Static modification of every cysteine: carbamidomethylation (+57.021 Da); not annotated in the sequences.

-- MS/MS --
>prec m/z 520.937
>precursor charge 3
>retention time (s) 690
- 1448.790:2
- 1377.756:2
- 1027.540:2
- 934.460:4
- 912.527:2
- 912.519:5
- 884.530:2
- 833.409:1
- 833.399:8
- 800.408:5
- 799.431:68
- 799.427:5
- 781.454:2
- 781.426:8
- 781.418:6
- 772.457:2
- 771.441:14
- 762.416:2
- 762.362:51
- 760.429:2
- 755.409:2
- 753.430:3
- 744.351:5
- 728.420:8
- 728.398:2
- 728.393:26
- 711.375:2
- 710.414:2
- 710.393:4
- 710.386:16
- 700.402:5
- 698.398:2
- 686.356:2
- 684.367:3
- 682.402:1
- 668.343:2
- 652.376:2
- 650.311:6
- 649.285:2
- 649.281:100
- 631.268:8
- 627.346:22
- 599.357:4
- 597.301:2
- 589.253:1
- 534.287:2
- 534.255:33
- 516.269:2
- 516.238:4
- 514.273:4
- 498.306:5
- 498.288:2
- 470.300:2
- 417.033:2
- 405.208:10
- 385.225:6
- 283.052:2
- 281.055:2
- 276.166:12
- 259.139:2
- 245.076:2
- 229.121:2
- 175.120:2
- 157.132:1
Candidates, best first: {"IRDLETALDEETR": "99%"}
PTMs: none
Theoretical neutral mass: 1559.7791 Da
Explained intensity: 81%
Cleavages seen: 10 of 12
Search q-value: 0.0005
Precursor neutral mass: 1559.789 Da
Peak identities:
175.12 y1
245.08 internal-DE
259.14 y2-17
276.17 y2
385.23 b3
405.21 y3
498.31 b4
514.27 b9^2+
516.24 y4-18
534.26 y4
627.35 b5
631.27 y5-18
649.28 y5
700.40 a6
710.39 b6-18
711.38 b6-17
728.39 b6
744.35 y6-18
762.36 y6
771.44 a7
781.42 b7-18
799.43 b7
833.40 y7
912.52 b8
934.46 y8
1027.54 b9

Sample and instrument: Sample source (organism): Strongyloides stercoralis. The sample: material: infective third-stage larvae (iL3); time: 3 days agar plate culture; extract: RapiGest SF in TEAB lysate, tryptic digest. Digestion of the proteins employed trypsin. Analysis was carried out on TripleTOF 5600.